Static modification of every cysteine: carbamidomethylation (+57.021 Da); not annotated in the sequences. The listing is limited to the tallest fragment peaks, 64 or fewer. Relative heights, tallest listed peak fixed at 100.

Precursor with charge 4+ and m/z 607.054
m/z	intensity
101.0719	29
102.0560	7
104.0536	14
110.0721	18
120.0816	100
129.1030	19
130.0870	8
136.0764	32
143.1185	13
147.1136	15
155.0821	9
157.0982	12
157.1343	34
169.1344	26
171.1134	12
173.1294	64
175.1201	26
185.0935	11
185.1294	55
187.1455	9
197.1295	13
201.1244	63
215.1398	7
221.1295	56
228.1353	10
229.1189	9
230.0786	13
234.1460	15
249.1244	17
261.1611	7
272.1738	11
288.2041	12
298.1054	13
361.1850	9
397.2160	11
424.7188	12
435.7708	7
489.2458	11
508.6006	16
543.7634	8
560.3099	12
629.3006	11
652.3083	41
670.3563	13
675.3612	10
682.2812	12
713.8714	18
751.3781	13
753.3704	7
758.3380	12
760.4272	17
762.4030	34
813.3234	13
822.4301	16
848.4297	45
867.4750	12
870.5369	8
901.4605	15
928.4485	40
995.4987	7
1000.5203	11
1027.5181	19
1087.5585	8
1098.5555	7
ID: TFTTVADHQTTVQFPVYQGER (confidence 90%)
Modifications: none; Monoisotopic mass: 2424.1710 Da; Backbone bonds with an ion: 8 of 20; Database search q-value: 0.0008; From protein: Hsp70 chaperone Ssb (SSB1, Q5A397); Neutral mass: 2424.187 Da; Order taken from the database: T1-F2, T3-Q13, G19-E20
Ion assignments:
m/z 120.0816: Imm-F
m/z 221.1295: a2
m/z 848.4297: y7
m/z 652.3083: y5
m/z 136.0764: Imm-Y
m/z 101.0719: Imm-Q
m/z 175.1201: y1
m/z 110.0721: Imm-H
m/z 249.1244: b2
m/z 751.3781: y6
m/z 424.7188: y7^2
m/z 489.2458: y4
m/z 361.1850: y3
m/z 102.0560: Imm-E
m/z 995.4987: y8
Probably co-isolated: LAVGLETMYSK/2 at m/z 606.32, with y1 147.1136, b2 185.1294, y2 234.1460, y5 629.3006, y6 758.3380, y8 928.4485, y9 1027.5181, y10 1098.5555

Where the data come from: The sample analysed here came from Candida albicans. Experimental condition: material: isolated mitochondria; extract: FASP trypsin digest. The digestion used trypsin. The mass spectrometer used was LTQ Orbitrap Elite, with HCD as the fragmentation method.